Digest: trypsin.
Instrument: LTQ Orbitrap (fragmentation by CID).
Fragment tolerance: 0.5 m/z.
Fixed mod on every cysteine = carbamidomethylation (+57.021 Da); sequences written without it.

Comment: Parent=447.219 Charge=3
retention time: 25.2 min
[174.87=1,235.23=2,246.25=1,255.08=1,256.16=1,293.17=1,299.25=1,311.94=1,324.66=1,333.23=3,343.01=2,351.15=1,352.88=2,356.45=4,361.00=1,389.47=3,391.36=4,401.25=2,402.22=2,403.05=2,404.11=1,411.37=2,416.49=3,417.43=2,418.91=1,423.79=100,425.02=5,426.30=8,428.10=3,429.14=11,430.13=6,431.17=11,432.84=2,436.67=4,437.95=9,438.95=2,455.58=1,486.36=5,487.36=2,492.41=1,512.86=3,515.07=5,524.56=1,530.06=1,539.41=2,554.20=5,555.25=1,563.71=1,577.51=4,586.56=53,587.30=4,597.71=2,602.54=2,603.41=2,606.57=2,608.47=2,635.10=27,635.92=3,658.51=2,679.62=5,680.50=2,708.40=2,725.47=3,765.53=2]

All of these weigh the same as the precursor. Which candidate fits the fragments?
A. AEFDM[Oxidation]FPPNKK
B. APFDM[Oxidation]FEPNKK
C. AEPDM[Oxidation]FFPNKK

Choice B (APFDM[Oxidation]FEPNKK). b and y ions matched: 5 for A, 9 for B and 4 for C.

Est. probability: 99%
Fragment matches: 389.47 y3 | 423.79 y10^3 | 431.17 b4 | 486.36 y4 | 487.36 y4 isotope | 512.86 y8^2 | 586.56 y9^2 | 635.10 y10^2 | 725.47 b6